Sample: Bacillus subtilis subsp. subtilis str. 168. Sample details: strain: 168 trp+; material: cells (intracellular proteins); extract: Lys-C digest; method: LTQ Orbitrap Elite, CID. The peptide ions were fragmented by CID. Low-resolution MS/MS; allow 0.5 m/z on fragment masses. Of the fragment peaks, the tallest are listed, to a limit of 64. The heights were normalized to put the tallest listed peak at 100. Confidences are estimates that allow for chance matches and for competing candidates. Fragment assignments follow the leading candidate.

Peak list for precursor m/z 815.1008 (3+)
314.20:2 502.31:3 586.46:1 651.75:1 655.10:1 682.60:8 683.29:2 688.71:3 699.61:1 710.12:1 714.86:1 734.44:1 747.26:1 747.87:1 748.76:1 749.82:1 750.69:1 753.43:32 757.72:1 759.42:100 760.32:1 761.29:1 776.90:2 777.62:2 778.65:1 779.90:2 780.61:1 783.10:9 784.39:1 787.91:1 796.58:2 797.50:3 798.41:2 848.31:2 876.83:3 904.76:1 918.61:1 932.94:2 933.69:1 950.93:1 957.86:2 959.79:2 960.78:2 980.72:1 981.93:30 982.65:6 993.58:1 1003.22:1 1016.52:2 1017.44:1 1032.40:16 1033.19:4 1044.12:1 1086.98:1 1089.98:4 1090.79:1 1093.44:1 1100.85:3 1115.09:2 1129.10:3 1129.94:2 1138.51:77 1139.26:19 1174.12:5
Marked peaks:
y19+++ 688.71
y21-H2O+++ or y21-NH3+++ 753.43
y21+++ 759.42
y22+++ 783.10
y14++ 797.50
y16++ 876.83
y18++ 981.93
y19++ 1032.40
y20++ 1089.98
b21++ 1100.85
y21-H2O++ 1129.10
y21++ 1138.51
First choice: PAPDTPLSAYELARLAYEAGIPK, 0.99
Elemental formula: C112H175N27O34
Precursor error: +0.4 ppm
Backbone bonds with an ion: 8 of 22
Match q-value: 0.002
Source protein: Succinate-semialdehyde dehydrogenase [NADP(+)] (gabD, P94428)
Position in protein: 158-180
Residues whose order the peaks leave open: P6-L7, S8-A9, Y10-I21, P22-K23